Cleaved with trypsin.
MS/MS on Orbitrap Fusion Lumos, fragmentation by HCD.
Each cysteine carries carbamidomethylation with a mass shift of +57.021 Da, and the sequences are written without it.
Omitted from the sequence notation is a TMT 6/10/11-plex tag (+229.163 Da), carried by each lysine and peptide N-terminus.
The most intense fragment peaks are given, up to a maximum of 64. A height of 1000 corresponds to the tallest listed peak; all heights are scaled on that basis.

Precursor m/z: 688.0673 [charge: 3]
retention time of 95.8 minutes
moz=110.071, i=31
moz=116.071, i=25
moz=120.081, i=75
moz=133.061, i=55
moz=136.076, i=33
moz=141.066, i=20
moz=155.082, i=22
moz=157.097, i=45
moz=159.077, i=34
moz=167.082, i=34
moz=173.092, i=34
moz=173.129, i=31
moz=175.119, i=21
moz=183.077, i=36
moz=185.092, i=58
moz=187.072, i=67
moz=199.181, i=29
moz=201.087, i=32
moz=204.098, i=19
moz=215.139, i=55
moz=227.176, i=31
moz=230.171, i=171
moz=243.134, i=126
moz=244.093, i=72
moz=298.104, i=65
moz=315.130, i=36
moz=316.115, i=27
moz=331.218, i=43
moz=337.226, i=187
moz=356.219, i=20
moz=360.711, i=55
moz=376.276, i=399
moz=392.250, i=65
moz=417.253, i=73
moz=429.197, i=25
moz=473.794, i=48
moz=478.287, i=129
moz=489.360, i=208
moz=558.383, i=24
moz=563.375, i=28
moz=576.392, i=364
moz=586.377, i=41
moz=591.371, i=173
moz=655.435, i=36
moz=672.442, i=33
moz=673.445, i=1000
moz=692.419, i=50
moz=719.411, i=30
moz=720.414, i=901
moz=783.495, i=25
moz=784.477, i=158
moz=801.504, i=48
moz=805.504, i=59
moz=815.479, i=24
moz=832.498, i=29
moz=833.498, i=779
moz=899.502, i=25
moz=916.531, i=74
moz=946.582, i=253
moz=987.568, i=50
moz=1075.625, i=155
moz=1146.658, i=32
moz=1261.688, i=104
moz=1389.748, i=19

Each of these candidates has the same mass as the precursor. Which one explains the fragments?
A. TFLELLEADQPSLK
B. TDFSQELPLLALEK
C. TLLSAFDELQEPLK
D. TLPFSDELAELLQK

A, i.e. TFLELLEADQPSLK.

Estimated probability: 0.99
Fragment ions: 673.445: y4 | 720.414: b4 | 833.498: b5 | 376.276: y1 | 576.392: y3 | 946.582: b6 | 489.360: y2 | 337.226: y4^2+ | 591.371: b3 | 230.171: tag ion | 784.477: y5-NH3 | 1075.625: b7 | 478.287: b2 | 243.134: int. LE | 1261.688: b9 | 120.081: immonium F | 916.531: y6 | 244.093: int. DQ | 187.072: int. AD | 298.104: int. EAD-H2O | 392.250: y5-H2O^2+ | 805.504: a5 | 185.092: int. PS | 215.139: int. LE-CO | 692.419: a4 | 987.568: y7 | 801.504: y5 | 157.097: int. PS-CO | 331.218: b1 | 183.077: int. EA-H2O | 315.130: int. ADQ | 655.435: y4-H2O | 173.092: int. EA-CO | 167.082: int. PS-H2O | 159.077: int. AD-CO | 1146.658: b8 | 201.087: int. EA | 227.176: int. LL | 199.181: int. LL-CO | 563.375: a3 | 316.115: int. EAD | 899.502: y6-NH3 | 783.495: y5-H2O | 429.197: int. LEAD | 558.383: y3-H2O | 356.219: int. LEL | 1389.748: b10